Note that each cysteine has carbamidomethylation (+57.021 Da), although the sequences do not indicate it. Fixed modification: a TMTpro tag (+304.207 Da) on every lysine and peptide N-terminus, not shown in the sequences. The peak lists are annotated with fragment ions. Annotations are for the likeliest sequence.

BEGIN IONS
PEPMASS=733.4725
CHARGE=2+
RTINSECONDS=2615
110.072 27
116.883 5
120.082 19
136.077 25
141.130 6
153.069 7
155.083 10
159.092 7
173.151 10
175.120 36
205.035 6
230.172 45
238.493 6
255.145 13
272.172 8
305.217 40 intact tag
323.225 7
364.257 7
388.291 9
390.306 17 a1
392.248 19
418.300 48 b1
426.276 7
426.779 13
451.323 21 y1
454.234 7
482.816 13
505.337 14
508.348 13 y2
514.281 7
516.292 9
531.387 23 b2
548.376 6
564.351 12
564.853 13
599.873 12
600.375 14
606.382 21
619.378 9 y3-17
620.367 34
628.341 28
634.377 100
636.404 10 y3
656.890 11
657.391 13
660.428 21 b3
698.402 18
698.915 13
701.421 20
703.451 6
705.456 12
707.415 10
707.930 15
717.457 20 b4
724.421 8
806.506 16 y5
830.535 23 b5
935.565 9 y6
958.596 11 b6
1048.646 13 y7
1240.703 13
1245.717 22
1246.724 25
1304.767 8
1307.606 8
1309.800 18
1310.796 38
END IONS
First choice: LLEGLQGK, fairly confident
Molecular formula: C54[13C]14H118N12[15N]4O18
Intensity explained: 26%
Bond coverage: 7 of 7
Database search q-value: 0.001
Stretches of unproven order: none

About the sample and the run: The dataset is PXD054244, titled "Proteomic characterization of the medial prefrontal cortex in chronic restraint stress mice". This sample is of Mus musculus origin. Digested with trypsin. The data come from Orbitrap Fusion Lumos.